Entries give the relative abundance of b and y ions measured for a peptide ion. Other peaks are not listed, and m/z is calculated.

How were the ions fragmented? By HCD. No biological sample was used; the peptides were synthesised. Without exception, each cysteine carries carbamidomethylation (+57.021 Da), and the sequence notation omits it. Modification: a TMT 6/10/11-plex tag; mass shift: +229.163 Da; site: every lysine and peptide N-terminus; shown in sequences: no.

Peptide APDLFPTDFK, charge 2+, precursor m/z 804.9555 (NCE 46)
301.21 59 b(1)
376.28 23 y(1)
398.26 3 b(2)
513.29 100 b(3)
523.34 45 y(2)
626.37 16 b(4)
638.37 8 y(3)
739.42 6 y(4)
773.44 5 b(5)
836.47 19 y(5)
983.54 2 y(6)

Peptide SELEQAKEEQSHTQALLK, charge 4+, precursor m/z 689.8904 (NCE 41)
317.20 9 b(1)
376.28 100 y(1)
446.24 29 b(2)
489.36 89 y(2)
520.33 2 y(7)++
559.33 28 b(3)
602.44 51 y(3)
618.99 7 b(12)+++
622.87 30 b(7)++
627.87 2 y(9)++
652.67 25 b(13)+++
673.48 55 y(4)
687.39 36 b(8)++
688.37 33 b(4)
690.40 14 y(14)+++
695.36 9 b(14)+++
719.04 5 b(15)+++
751.91 45 b(9)++
801.54 21 y(5)
815.94 57 b(10)++
816.43 50 b(5)
859.45 45 b(11)++
887.47 7 b(6)
902.59 15 y(6)
927.98 3 b(12)++
1373.77 2 b(8)

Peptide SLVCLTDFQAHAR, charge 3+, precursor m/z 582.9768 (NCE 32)
175.12 26 y(1)
192.11 4 y(3)++
227.63 4 y(4)++
246.16 13 y(2)
291.66 4 y(5)++
317.20 4 b(1)
365.19 19 y(6)++
383.21 24 y(3)
422.71 7 y(7)++
430.29 35 b(2)
454.25 56 y(4)
473.23 9 y(8)++
529.35 100 b(3)
529.77 2 y(9)++
582.31 85 y(5)
609.79 4 y(10)++
689.39 94 b(4)
729.38 48 y(6)
802.47 35 b(5)
844.41 70 y(7)
903.52 9 b(6)
945.45 67 y(8)
1018.54 37 b(7)
1058.54 15 y(9)
1165.61 6 b(8)
1218.57 4 y(10)
1293.67 2 b(9)
1364.71 4 b(10)